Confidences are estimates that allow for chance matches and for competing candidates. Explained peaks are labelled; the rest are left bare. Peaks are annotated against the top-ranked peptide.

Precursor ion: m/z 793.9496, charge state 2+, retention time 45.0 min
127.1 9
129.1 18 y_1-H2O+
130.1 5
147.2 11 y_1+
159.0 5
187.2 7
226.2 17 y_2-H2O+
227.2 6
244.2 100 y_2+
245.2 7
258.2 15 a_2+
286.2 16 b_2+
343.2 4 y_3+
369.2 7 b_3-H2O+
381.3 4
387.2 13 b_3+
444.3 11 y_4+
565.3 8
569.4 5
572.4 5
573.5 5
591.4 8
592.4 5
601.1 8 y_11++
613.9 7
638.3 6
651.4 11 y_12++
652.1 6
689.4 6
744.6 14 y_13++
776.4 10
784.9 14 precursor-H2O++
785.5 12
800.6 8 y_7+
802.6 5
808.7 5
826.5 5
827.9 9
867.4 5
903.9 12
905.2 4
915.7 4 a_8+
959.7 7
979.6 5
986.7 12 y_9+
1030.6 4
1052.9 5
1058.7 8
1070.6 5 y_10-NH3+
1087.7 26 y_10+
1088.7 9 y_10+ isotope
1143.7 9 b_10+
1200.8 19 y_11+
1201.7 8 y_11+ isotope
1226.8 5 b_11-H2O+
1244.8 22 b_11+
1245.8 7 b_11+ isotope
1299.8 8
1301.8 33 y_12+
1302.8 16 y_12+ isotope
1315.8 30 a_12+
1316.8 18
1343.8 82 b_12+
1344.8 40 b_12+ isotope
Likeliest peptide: VWTITSVRAETVPK - almost certain, 99%
Elemental formula: C72H119N19O21; Calculated mass: 1585.8828 Da; Error: +1.2 ppm; Intensity explained: 72%; Cleavages seen: 10 of 13; Taxon: Homo sapiens; Precursor neutral mass: 1585.885 Da

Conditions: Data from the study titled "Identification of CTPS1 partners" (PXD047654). The specimen is from Homo sapiens. The sample: strain: HEK293T; material: cells; extract: GFP-Trap immunoprecipitate, on-bead tryptic digest. Cleavage enzyme: trypsin. Precursors were fragmented using HCD; instrument: Orbitrap Fusion. MS2 resolution: low (0.5 m/z tolerance).